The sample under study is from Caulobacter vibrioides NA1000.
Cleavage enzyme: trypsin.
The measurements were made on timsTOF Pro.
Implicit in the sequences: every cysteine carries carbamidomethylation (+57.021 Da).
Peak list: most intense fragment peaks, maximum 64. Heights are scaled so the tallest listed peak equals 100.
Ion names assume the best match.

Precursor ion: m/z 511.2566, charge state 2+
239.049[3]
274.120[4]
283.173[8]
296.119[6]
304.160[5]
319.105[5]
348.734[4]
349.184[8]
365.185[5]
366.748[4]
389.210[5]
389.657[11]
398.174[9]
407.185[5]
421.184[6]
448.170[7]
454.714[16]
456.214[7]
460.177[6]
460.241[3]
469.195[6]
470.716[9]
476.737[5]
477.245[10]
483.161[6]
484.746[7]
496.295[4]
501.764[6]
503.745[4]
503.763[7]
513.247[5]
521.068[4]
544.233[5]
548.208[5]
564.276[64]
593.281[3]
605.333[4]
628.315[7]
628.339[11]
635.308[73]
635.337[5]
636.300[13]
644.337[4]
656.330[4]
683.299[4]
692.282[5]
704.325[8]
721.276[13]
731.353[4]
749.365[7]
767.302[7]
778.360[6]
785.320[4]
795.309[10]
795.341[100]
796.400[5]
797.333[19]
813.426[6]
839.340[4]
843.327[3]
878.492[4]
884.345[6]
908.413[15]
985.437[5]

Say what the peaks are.
LC internal 274.120, CAS internal 319.105, y3 349.184, y7-NH3++ 389.657, y7++ 398.174, y8++ 454.714, y4 477.245, y5 564.276, y6 635.308, y7 795.341, y8 908.413

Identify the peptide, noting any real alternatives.
- LLCASQSSR, very high

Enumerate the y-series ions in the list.
y3, y4, y5, y6, y7 and y8.